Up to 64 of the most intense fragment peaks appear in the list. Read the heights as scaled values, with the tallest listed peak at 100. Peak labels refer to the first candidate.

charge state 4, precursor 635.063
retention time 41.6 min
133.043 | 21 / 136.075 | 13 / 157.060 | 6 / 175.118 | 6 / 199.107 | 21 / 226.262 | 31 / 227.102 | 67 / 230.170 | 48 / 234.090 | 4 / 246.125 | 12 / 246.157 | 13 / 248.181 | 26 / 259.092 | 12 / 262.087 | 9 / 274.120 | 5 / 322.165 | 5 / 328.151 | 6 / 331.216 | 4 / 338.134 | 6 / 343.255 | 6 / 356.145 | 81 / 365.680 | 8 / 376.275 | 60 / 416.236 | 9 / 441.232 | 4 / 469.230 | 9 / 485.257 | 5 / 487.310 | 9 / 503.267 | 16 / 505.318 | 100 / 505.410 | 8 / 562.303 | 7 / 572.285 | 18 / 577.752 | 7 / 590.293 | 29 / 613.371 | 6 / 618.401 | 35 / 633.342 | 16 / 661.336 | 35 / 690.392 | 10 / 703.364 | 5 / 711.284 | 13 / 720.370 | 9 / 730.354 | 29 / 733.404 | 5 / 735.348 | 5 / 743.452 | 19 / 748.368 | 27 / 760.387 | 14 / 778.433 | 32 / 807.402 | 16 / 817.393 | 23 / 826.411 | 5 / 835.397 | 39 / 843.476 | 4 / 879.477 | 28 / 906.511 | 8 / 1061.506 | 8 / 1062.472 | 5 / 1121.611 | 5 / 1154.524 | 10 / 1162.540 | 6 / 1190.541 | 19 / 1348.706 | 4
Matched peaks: imm(C(cam)) 133.043, internal-PE-CO 199.107, internal-PE 227.102, cleaved tag 230.170, internal-TC[Carbamidomethyl]-CO 234.090, internal-C[Carbamidomethyl]L-CO 246.125, internal-EE 259.092, internal-TC[Carbamidomethyl] 262.087, internal-C[Carbamidomethyl]L 274.120, internal-PEE-H2O 338.134, internal-PEE 356.145, y1 376.275, b2 416.236, internal-PEEI 469.230, b3-H2O 485.257, y2-H2O 487.310, b3 503.267, y2 505.318, a4 562.303, b4-H2O 572.285, b4 590.293, y3 618.401, a5 633.342, b5 661.336, internal-PEEPEE 711.284, a6 720.370, b6-H2O 730.354, b6 748.368, y4 778.433, a7 807.402, b7-H2O 817.393, b7 835.397, y5 879.477, b9 1061.506, y7 1121.611, a10 1162.540, b10 1190.541
Call: [TMT6plex]-GESSASSPEEPEEITC[Carbamidomethyl]LEK[TMT6plex]
Confidence: very high
Elemental formula: C100[13C]8H175N23[15N]2O42S

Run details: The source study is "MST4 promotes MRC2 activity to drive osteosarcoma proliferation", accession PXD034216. Taxonomy: Homo sapiens. Recorded for this sample: strain: SaOS-2; material: osteosarcoma cells; tmt mix: MST4 overexpression and empty vector control, three replicates each. The protein sample was treated with trypsin for digestion. How were the spectra acquired? On Orbitrap Fusion, using HCD.